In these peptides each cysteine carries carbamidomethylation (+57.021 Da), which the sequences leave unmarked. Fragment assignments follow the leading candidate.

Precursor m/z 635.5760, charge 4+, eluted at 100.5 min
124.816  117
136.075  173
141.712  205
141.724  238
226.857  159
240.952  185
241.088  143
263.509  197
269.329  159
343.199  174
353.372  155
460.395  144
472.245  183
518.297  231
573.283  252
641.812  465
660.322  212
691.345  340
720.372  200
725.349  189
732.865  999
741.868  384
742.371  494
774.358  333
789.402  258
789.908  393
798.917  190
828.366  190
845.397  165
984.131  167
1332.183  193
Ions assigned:
m/z 343.199: y3
m/z 472.245: y4
m/z 573.283: y5
m/z 660.322: y6
m/z 774.358: y7
m/z 845.397: y8
m/z 641.812: b10^2
m/z 691.345: b11^2
m/z 741.868: b12^2
m/z 828.366: y8-NH3
m/z 732.865: b12-H2O^2
m/z 789.402: b13-H2O^2
m/z 789.908: b13-NH3^2
m/z 136.075: imm Y
m/z 742.371: b12^2 13C
Peptide: VR[+10.0083]YTQVWSHDVTIVANSTEASR[+10.0083]
P(correct): 0.90
Modifications: a heavy SILAC label on R2 and a heavy SILAC label on R22 | Chemical formula: C97[13C]12H171N25[15N]8O36 | Precursor neutral mass: 2538.275 Da | Residues whose order the peaks leave open: V1-D10, I13-V14, A20-R22

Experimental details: The sample was digested using trypsin. Acquired on Orbitrap Fusion with HCD.